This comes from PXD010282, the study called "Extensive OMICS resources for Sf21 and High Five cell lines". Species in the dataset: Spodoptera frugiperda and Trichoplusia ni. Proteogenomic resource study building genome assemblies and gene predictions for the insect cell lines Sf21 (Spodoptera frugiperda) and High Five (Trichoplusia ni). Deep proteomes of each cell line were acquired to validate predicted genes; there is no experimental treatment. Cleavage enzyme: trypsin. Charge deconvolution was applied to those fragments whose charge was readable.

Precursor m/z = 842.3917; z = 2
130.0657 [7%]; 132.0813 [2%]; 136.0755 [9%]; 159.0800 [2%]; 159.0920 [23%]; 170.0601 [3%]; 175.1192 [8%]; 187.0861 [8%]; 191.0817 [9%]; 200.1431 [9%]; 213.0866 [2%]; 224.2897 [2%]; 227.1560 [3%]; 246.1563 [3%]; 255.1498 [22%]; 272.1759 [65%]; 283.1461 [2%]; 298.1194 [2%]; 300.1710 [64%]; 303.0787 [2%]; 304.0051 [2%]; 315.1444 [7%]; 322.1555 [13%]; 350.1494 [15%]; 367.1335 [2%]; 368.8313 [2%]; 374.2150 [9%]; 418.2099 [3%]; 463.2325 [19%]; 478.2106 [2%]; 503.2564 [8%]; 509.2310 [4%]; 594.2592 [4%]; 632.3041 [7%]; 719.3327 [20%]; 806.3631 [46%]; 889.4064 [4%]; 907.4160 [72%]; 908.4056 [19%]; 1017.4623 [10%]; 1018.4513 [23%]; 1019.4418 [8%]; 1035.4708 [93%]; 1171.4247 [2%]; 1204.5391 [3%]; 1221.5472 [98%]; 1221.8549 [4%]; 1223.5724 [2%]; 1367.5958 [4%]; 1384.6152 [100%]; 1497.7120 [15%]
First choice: WLYWQTSSEEQAR
Estimated probability: 0.99
Modifications: none; Chemical formula: C76H106N20O24; Calculated monoisotopic mass: 1682.7689 Da; Error: -0.0 ppm; Explained intensity: 86%; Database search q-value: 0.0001; Protein match: Dynamin-like GTPase OPA1, mitochondrial (LOC113505491, A0A7E5WU03); Observed mass: 1682.769 Da
Fragment assignments: {"imm. Y": 136.0755, "imm. W": 159.0920, "y1": 175.1192, "y2": 246.1563, "a2": 272.1759, "b2": 300.1710, "int. WQ": 315.1444, "int. YW-CO": 322.1555, "int. YW": 350.1494, "y3": 374.2150, "b3": 463.2325, "int. YWQ": 478.2106, "y4": 503.2564, "y9-H2O^2": 509.2310, "y5": 632.3041, "y6": 719.3327, "y7": 806.3631, "y8-H2O": 889.4064, "y8": 907.4160, "y9-H2O": 1017.4623, "y9-NH3": 1018.4513, "y9": 1035.4708, "y10": 1221.5472, "y11-NH3": 1367.5958, "y11": 1384.6152, "y12": 1497.7120}